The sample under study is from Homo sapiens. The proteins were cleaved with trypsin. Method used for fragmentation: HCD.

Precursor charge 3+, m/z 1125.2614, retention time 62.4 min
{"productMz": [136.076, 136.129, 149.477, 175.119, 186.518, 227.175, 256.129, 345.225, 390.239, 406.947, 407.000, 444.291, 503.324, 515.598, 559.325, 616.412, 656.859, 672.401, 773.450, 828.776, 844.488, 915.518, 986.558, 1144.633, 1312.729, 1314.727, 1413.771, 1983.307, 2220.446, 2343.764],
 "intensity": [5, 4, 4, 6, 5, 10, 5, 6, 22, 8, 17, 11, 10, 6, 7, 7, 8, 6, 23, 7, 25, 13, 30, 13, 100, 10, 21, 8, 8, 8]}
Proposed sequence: LLYLLDGM(+15.99)LDGQVNSGIAATPASAAAATLDVAVR (0.90)
Modifications: oxidation on M8 | Chemical formula: C147H245N39O49S | Calculated mass: 3372.7599 Da | Share of listed intensity explained: 80% | Organism: Homo sapiens | Measured neutral mass: 3372.762 Da
Matched peaks:
175.119 → y(1)
345.225 → y(3)
444.291 → y(4)
559.325 → y(5)
672.401 → y(6)
773.450 → y(7)
844.488 → y(8)
915.518 → y(9)
986.558 → y(10)
1144.633 → y(12)
1312.729 → y(14)
656.859 → y(14)(2+)
1413.771 → y(15)
227.175 → b(2)
390.239 → b(3)
503.324 → b(4)
616.412 → b(5)
256.129 → int(PAS)
136.076 → Imm-Y